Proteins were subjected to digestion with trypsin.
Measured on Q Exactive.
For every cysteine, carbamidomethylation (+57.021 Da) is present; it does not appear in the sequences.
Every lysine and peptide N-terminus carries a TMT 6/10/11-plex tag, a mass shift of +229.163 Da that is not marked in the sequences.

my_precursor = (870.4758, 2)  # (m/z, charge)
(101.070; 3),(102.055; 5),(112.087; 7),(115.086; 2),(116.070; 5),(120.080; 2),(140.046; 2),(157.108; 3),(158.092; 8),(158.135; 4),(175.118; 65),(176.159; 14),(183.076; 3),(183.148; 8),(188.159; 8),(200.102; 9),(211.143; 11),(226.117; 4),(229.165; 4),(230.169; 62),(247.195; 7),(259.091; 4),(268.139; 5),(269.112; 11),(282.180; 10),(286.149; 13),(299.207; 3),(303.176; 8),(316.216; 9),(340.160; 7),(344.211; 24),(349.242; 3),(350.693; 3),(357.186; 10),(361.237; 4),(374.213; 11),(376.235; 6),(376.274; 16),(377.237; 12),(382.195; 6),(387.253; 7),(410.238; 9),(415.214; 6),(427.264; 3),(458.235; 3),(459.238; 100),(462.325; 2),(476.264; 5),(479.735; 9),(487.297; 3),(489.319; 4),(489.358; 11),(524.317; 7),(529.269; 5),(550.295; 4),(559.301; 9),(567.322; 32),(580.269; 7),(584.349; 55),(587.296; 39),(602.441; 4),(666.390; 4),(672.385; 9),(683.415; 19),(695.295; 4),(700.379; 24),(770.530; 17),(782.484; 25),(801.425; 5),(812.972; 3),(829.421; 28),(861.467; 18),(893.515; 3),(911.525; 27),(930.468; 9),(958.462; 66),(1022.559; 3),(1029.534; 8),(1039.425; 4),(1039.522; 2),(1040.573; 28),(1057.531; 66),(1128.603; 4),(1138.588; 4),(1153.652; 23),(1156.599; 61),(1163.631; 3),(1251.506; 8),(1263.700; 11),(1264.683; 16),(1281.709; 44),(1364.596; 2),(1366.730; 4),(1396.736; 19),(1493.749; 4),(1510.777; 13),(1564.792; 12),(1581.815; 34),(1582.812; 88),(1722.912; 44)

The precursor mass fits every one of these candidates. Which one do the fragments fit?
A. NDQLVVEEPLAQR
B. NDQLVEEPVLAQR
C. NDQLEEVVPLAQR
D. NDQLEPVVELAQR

The answer is C, NDQLEEVVPLAQR. The number of matched b and y ions is 15 for A, 15 for B, 21 for C and 15 for D.

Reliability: 0.99
Fragment matches:
* 101.070 = imm(Q)
* 102.055 = imm(E)
* 112.087 = imm(R-NH3)
* 157.108 = y1-H2O
* 158.092 = y1-NH3
* 175.118 = y1
* 183.148 = int. PL-CO
* 200.102 = int. AQ
* 211.143 = int. PL
* 230.169 = whole tag
* 259.091 = int. EE
* 282.180 = int. PLA
* 286.149 = y2-NH3
* 303.176 = y2
* 316.216 = a1
* 344.211 = b1
* 357.186 = y3-NH3
* 374.213 = y3
* 410.238 = int. PLAQ
* 459.238 = b2
* 487.297 = y4
* 559.301 = a3
* 567.322 = y5-NH3
* 584.349 = y5
* 587.296 = b3
* 666.390 = y6-NH3
* 672.385 = a4
* 683.415 = y6
* 700.379 = b4
* 782.484 = y7
* 801.425 = a5
* 829.421 = b5
* 861.467 = prec-H2O++
* 893.515 = y8-H2O
* 911.525 = y8
* 930.468 = a6
* 958.462 = b6
* 1022.559 = y9-H2O
* 1029.534 = a7
* 1039.522 = b7-H2O
* 1040.573 = y9
* 1057.531 = b7
* 1128.603 = a8
* 1138.588 = b8-H2O
* 1153.652 = y10
* 1156.599 = b8
* 1263.700 = y11-H2O
* 1264.683 = y11-NH3
* 1281.709 = y11
* 1366.730 = b10
* 1396.736 = y12